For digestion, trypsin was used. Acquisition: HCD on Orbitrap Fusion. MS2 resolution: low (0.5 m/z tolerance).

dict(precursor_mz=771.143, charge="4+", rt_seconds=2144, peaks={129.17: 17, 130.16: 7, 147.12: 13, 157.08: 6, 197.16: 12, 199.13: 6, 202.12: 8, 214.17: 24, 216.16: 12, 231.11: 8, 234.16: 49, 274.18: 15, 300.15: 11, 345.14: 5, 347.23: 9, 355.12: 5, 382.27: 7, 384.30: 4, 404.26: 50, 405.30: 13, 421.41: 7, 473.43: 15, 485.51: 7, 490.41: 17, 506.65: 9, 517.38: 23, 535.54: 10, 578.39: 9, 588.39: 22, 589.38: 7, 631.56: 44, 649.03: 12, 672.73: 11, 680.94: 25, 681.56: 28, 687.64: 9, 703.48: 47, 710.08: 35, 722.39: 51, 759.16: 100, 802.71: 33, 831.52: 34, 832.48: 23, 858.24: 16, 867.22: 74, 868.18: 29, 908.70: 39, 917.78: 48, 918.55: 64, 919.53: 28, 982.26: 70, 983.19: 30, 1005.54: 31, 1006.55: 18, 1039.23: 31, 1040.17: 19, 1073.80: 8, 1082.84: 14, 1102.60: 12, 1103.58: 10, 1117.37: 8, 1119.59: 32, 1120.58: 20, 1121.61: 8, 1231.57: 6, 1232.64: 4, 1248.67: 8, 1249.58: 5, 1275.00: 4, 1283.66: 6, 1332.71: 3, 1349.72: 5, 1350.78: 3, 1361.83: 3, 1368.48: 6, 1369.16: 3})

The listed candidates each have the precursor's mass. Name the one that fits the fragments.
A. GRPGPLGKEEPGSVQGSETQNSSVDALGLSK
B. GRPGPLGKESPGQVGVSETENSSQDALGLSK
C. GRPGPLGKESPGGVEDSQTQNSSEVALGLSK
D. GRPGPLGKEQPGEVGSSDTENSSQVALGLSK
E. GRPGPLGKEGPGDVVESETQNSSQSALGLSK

It's B: GRPGPLGKESPGQVGVSETENSSQDALGLSK.

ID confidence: almost certain, 99%
Ion assignments:
129.17 → y1-H2O
147.12 → y1
197.16 → b2-NH3
214.17 → b2
216.16 → y2-H2O
234.16 → y2
347.23 → y3
382.27 → b8++
404.26 → y4
405.30 → y4 isotope
473.43 → b15+++
490.41 → b10++
506.65 → b16+++
517.38 → y5
535.54 → b17+++
578.39 → b6
588.39 → y6
589.38 → y6 isotope
631.56 → b13++
680.94 → b14++
703.48 → y7
722.39 → b22+++
759.16 → b16++
802.71 → b17++
831.52 → y8
832.48 → y8 isotope
867.22 → b18++
908.70 → b19-H2O++
917.78 → b19++
918.55 → y9
919.53 → y9 isotope
982.26 → b20++
1005.54 → y10
1006.55 → y10 isotope
1039.23 → b21++
1073.80 → b22-H2O++
1082.84 → b22++
1102.60 → y11-NH3
1103.58 → y11-NH3 isotope
1119.59 → y11
1120.58 → y11 isotope
1231.57 → y12-NH3
1232.64 → y12-NH3 isotope
1248.67 → y12
1249.58 → y12 isotope
1349.72 → y13
1350.78 → y13 isotope
1368.48 → b28++